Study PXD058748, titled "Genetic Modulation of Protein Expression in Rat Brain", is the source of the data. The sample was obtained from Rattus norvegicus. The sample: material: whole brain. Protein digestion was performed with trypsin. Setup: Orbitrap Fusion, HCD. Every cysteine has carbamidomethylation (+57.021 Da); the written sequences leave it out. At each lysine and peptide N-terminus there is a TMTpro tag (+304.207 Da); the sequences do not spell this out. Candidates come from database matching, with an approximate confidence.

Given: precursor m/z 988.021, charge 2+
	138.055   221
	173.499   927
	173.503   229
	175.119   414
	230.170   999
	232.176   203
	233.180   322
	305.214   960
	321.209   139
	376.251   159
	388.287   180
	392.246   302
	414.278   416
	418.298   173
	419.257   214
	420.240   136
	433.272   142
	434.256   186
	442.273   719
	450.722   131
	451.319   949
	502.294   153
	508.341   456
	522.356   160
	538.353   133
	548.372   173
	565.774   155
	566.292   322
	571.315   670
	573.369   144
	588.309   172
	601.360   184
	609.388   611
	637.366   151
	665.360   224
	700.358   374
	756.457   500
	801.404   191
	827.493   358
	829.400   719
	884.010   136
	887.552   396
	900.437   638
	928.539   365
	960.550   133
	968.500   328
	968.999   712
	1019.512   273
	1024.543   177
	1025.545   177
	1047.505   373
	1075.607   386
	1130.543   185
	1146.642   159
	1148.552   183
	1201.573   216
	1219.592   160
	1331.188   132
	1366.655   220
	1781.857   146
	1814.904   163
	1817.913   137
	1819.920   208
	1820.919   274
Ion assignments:
m/z 451.32: y1
m/z 508.34: y2
m/z 609.39: y3
m/z 756.46: y4
m/z 827.49: y5
m/z 928.54: y6
m/z 1075.61: y7
m/z 1146.64: y8
m/z 442.27: b1
m/z 571.32: b2
m/z 700.36: b3
m/z 829.40: b4
m/z 900.44: b5
m/z 1047.51: b6
m/z 1148.55: b7
m/z 1219.59: b8
m/z 1366.66: b9
m/z 1130.54: b7-H2O
m/z 565.77: b7-H2O++
m/z 1201.57: b8-H2O
m/z 414.28: a1
m/z 801.40: a4
m/z 1019.51: a6
m/z 305.21: tag ion
Best candidate: HEEEAFTAFTGK
Estimated probability: 99%
Modified residues: only the fixed ones
Theoretical neutral mass: 1974.0344 Da
Explained intensity: 51%